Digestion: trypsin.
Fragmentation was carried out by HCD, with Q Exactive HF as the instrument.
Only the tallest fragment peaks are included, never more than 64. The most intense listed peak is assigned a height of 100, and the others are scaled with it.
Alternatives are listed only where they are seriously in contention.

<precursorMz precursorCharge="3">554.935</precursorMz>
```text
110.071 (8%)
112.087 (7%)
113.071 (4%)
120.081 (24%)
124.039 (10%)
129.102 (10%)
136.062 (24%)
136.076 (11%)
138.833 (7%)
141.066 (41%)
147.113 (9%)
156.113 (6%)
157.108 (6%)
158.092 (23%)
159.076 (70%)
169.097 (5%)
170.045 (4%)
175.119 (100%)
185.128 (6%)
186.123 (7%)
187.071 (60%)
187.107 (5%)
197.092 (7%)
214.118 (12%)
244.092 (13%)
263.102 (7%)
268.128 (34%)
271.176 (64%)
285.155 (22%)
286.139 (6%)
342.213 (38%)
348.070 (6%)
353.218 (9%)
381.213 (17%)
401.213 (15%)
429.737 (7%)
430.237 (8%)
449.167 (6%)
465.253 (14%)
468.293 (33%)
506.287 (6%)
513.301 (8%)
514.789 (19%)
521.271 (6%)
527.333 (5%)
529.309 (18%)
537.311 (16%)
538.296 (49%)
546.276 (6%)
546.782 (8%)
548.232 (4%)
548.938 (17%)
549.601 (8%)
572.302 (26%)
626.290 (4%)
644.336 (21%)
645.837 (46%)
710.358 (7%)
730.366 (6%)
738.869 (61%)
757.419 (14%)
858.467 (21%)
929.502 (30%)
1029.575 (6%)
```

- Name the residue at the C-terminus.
  R = arginine.

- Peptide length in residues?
  The peptide is 15 residues long.

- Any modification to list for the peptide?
  No modification to report.

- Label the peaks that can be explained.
  175.119 = y1+ +R; 401.213 = y3+ +PE; 529.309 = y4+ +K; 644.336 = y5+ +D; 757.419 = y6+ +I; 858.467 = y7+ +T; 429.737 = y7++; 929.502 = y8+ +A; 465.253 = y8++; 514.789 = y9++ +V; 572.302 = y10++ +D; 645.837 = y11++ +F; 710.358 = y12++ +E; 738.869 = y13++ +G; 187.071 = b2+ +GE; 244.092 = b3+ +G; 157.108 = y1-H2O+; 158.092 = y1-NH3+; 159.076 = a2+; 548.938 = precursor-H2O+++; 263.102 = int. FD; 286.139 = int. DVA; 449.167 = int. GEFD; 112.087 = immonium R-NH3; 120.081 = immonium F

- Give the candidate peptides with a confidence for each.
  GEGEFDVATIDKPER 0.99

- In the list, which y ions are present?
  y1, y3, y4, y5, y6, y7, y8, y9, y10, y11, y12 and y13.

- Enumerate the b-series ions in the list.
  b2 and b3.